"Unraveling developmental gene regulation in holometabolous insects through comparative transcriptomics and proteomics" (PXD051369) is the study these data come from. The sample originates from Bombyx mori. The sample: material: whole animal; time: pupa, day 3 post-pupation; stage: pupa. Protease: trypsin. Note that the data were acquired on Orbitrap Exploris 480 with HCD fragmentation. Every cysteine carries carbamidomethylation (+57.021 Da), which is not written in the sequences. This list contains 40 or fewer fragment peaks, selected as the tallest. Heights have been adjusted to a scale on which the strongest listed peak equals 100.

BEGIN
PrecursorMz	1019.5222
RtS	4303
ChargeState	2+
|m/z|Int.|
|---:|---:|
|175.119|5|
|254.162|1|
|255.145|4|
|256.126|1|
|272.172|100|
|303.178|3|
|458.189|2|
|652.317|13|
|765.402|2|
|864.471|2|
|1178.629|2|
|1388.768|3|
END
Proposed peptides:
* AISM(ox)SGSPISQVVIPHDQR, 90%
Mods: oxidation on M4
Calculated monoisotopic mass: 2037.0313 Da
Mass error: -0.7 ppm
Backbone bonds with an ion: 7 of 18
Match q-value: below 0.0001
Protein match: Carboxylic ester hydrolase (692374, B2ZDZ0)
Residues: 247-265
Species: Bombyx mori
Neutral mass: 2037.030 Da
Annotated peaks: 175.119 is y1, 303.178 is y2, 652.317 is y5, 765.402 is y6, 864.471 is y7, 1178.629 is y10, 1388.768 is y12